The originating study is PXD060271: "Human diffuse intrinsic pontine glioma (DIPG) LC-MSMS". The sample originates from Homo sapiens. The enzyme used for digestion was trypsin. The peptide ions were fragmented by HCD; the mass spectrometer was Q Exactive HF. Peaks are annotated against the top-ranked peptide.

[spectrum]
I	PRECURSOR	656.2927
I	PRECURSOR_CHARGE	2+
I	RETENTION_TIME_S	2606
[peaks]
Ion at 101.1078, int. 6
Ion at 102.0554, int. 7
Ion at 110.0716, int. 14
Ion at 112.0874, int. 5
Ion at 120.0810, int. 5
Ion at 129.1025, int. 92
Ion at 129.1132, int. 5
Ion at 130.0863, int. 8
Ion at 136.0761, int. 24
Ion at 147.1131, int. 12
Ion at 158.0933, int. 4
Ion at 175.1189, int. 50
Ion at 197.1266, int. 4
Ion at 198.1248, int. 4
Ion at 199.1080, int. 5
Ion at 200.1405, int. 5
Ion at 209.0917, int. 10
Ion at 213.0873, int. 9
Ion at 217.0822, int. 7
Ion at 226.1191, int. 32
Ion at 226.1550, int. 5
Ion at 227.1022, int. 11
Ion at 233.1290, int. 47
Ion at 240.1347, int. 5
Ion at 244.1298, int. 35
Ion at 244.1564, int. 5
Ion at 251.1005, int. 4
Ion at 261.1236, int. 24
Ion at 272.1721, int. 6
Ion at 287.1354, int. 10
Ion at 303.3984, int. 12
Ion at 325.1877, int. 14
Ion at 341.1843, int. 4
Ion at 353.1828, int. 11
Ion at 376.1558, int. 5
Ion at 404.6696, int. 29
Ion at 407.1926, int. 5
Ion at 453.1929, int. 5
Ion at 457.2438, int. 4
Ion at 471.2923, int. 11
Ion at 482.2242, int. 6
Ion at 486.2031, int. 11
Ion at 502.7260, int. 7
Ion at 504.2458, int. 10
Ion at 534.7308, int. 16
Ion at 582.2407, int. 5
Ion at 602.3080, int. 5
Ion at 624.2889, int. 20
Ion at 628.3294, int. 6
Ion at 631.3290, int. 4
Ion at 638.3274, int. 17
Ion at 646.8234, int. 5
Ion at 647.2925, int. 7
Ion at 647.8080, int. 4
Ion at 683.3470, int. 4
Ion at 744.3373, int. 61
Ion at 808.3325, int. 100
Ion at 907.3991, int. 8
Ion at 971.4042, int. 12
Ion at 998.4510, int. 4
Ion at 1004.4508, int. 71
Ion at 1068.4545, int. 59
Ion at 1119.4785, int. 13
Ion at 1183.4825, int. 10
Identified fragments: 175.1189: y1 +R; 453.1929: y3 +MM(ox); 582.2407: y4 +E; 808.3325: y6 +PE; 404.6696: y6²⁺; 971.4042: y7 +Y; 486.2031: y7²⁺; 1068.4545: y8 +P; 534.7308: y8²⁺; 1183.4825: y9 +D; 244.1298: b2 +KD; 341.1843: b3 +P; 504.2458: b4 +Y; 158.0933: y1-NH3; 744.3373: y6-CH4SO; 907.3991: y7-CH4SO; 1004.4508: y8-CH4SO; 1119.4785: y9-CH4SO; 226.1191: b2-H2O; 227.1022: b2-NH3; 101.1078: a1; 624.2889: prec-CH4SO²⁺; 647.2925: prec-H2O²⁺; 213.0873: int. DP; 233.1290: int. PY-CO; 261.1236: int. PY; 102.0554: imm. E; 112.0874: imm. R-NH3; 129.1132: imm. R; 136.0761: imm. Y
Match: KDPYPEEMM(ox)R (low, 50%) / KDPYPEEM(ox)MR (low, 45%)
Same sequence; the site is what is uncertain.
Organism: Homo sapiens